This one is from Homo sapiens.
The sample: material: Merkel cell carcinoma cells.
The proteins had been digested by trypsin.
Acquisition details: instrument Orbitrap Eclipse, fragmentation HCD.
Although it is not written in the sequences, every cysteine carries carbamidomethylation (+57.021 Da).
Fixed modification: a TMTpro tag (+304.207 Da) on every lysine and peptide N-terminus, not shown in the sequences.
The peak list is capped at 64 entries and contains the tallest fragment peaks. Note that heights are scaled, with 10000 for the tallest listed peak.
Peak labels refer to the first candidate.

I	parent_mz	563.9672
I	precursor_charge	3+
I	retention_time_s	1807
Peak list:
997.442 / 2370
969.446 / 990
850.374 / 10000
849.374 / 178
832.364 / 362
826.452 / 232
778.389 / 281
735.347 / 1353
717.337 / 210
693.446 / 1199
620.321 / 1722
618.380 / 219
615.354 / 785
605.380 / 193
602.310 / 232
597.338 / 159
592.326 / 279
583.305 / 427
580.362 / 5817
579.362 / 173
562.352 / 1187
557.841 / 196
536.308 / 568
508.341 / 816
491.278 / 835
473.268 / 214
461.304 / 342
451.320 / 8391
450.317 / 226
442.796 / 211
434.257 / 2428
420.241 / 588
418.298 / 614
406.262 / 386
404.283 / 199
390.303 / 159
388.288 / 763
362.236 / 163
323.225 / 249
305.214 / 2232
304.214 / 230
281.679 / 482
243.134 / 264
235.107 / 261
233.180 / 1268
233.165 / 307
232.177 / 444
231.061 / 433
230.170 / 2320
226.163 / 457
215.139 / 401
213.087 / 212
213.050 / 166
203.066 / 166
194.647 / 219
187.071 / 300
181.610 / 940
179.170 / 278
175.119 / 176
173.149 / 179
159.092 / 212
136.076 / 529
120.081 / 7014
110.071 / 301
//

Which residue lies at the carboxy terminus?
Lysine, i.e. K.

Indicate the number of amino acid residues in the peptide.
9 residues in total.

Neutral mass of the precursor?
1688.880 Da [(m/z − 1.00728) × 3].

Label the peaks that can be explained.
m/z 451.320: y1 +K
m/z 226.163: y1^2+
m/z 580.362: y2 +E
m/z 693.446: y3 +L
m/z 434.257: b1 +E
m/z 491.278: b2 +G
m/z 620.321: b3 +E
m/z 735.347: b4 +D
m/z 850.374: b5 +D
m/z 997.442: b6 +F
m/z 562.352: y2-H2O
m/z 281.679: y2-H2O^2+
m/z 473.268: b2-H2O
m/z 602.310: b3-H2O
m/z 717.337: b4-H2O
m/z 832.364: b5-H2O
m/z 406.262: a1
m/z 592.326: a3
m/z 969.446: a6
m/z 187.071: GE internal
m/z 203.066: DD-CO internal
m/z 215.139: LE-CO internal
m/z 231.061: DD internal
m/z 243.134: LE internal
m/z 120.081: imm(F)
m/z 305.214: intact tag

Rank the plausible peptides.
EGEDDFLEK (0.99)

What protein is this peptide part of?
Methionine synthase (MTR, Q99707), residues 476 to 484.

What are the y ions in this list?
y1, y2 and y3.

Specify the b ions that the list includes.
b1, b2, b3, b4, b5 and b6.

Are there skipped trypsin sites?
Zero missed sites.